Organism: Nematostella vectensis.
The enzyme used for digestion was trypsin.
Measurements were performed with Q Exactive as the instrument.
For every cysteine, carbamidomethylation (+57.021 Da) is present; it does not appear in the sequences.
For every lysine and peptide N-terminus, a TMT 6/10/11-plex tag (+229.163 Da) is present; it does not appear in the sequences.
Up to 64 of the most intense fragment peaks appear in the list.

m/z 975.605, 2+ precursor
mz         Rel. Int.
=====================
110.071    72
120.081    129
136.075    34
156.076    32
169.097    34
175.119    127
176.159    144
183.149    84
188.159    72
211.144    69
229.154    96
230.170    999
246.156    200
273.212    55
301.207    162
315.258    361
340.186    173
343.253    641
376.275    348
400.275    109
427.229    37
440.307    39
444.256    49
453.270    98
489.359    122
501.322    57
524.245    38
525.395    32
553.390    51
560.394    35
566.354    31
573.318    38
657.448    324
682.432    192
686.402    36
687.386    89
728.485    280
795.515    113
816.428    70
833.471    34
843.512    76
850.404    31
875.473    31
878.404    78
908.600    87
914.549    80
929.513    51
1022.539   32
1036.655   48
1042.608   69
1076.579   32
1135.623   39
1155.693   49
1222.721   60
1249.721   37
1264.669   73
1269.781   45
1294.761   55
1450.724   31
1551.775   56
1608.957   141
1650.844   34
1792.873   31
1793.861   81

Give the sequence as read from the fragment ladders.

Since the precursor at m/z 975.605 has charge 2+, its neutral mass is 1949.195 Da.

y series (read from the C-terminus; start 19.018, water plus a proton):
y1 376.275: +357.257 = K(+229.16)
y2 489.359: +113.084 = L/I
y3 560.394: +71.035 = A
y4 657.448: +97.054 = P
y5 728.485: +71.037 = A
y6 843.512: +115.027 = D
y7 914.549: +71.037 = A
y8 1042.608: +128.059 = Q
y9 1155.693: +113.085 = L/I
Taking the last y ion from MH+ leaves 794.51 = a stretch of undetermined residues

Reading from the N-terminal end, the b series starts at a proton (1.007):
b1 343.253: +342.246 = L/I with the terminal +229.16
b2 440.307: +97.054 = P
b3 553.390: +113.083 = L/I
b4 682.432: +129.042 = E
b5 795.515: +113.083 = L/I
b6 908.600: +113.085 = L/I
b7 1036.655: +128.055 = Q
b(n) 1222.721: +186.066 = a gap consistent with W, or A + D, or E + G

LPIEILQADAPAIK, calculated mass 1949.197 Da, is the peptide that was matched. Telling L from I takes more than these masses.

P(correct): 99%
Peak labels: 169.097 -> internal AP, 183.149 -> internal PI-CO, 211.144 -> internal PI, 230.170 -> cleaved tag, 315.258 -> a1, 340.186 -> internal PIE, 343.253 -> b1, 376.275 -> y1, 440.307 -> b2, 453.270 -> internal PIEI, 489.359 -> y2, 525.395 -> a3, 553.390 -> b3, 560.394 -> y3, 566.354 -> internal PIEIL, 657.448 -> y4, 682.432 -> b4, 728.485 -> y5, 795.515 -> b5, 843.512 -> y6, 908.600 -> b6, 914.549 -> y7, 1036.655 -> b7, 1042.608 -> y8, 1155.693 -> y9, 1222.721 -> b9